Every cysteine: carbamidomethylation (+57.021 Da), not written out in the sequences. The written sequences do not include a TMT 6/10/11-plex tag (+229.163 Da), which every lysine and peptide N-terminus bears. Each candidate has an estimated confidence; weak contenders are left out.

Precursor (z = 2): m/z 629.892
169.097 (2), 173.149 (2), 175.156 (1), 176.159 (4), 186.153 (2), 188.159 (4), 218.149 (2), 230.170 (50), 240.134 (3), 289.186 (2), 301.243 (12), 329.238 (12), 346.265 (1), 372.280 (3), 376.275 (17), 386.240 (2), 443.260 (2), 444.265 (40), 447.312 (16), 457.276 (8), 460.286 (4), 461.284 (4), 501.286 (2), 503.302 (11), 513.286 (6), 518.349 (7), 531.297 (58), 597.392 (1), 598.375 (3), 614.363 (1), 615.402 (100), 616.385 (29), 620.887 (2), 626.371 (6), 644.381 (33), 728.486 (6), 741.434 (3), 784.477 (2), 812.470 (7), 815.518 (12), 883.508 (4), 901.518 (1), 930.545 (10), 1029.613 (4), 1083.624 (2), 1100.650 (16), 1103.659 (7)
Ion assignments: y1 376.28; y2 447.31; y3 518.35; y4 615.40; y5 728.49; y6 815.52; y7 930.55; b1 329.24; b2 444.27; b3 531.30; b4 644.38; b5 741.43; b6 812.47; b7 883.51; y4-H2O 597.39; y4-NH3 598.38; b3-H2O 513.29; b4-H2O 626.37; a1 301.24; a3 503.30; a4 616.39; a6 784.48; parent-H2O^2+ 620.89; int(PA) 169.10; int(PAA) 240.13; cleaved tag 230.17
Likeliest peptide: VDSIPAAK (almost certain)
Molecular formula: C51[13C]8H101N11[15N]2O16
Calculated monoisotopic mass: 1257.7698 Da
Bond coverage: 7 of 7
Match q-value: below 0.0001
Taxon: Drosophila melanogaster
Neutral mass: 1257.769 Da
Residues whose order the peaks leave open: none

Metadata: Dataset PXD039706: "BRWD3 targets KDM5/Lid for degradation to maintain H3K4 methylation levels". The sample derives from Drosophila melanogaster. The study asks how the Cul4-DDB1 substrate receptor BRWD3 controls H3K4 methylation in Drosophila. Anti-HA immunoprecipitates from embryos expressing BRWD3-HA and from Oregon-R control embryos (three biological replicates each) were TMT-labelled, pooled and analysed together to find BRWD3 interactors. Proteolytic enzyme: trypsin. Data were collected with HCD fragmentation on Orbitrap Fusion.